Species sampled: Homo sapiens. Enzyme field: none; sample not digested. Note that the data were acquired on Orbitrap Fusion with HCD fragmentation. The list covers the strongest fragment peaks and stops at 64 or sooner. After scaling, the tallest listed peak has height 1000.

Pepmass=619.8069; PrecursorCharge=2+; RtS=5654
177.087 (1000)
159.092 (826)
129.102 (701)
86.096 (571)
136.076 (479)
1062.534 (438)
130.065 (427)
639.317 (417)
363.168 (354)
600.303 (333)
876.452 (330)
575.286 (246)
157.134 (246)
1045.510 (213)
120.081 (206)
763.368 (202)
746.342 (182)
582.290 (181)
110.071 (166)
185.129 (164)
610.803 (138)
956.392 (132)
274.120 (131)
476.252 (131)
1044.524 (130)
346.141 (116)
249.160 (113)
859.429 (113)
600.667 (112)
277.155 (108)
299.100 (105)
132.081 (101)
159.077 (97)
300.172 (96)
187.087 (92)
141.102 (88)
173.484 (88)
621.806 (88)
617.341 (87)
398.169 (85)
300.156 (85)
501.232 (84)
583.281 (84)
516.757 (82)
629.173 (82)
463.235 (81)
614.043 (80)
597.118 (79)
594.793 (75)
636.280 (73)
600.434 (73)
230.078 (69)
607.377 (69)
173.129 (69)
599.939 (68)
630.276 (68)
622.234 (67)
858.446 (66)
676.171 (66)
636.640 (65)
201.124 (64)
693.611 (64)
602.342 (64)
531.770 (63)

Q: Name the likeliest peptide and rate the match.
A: ALDNSVYLWSA (prob. 99%)

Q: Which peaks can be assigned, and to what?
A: 86.096 -> immonium L/I, 136.076 -> immonium Y, 157.134 -> a2+, 159.077 -> y2-H2O+, 159.092 -> immonium W, 177.087 -> y2+, 185.129 -> b2+, 230.078 -> internal-DN, 249.160 -> internal-YL-CO, 274.120 -> internal-WS, 277.155 -> internal-YL, 300.156 -> b3+, 300.172 -> internal-LW, 363.168 -> y3+, 463.235 -> internal-YLW, 476.252 -> y4+, 501.232 -> b5+, 582.290 -> b6-H2O+, 583.281 -> b6-NH3+, 600.303 -> b6+, 610.803 -> precursor-H2O++, 639.317 -> y5+, 746.342 -> b7-NH3+, 763.368 -> b7+, 858.446 -> b8-H2O+, 859.429 -> b8-NH3+, 876.452 -> b8+, 1044.524 -> b9-H2O+, 1045.510 -> b9-NH3+, 1062.534 -> b9+

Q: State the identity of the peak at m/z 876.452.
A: m/z 876.452 is identified as b8+, representing the first 8 residues (ALDNSVYL), charge 1+.

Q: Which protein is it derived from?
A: Cell division cycle protein 20 homolog (CDC20, Q12834), residues 201 to 211.

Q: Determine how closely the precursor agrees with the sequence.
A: The expected m/z is 619.8062, making the error +1.1 ppm.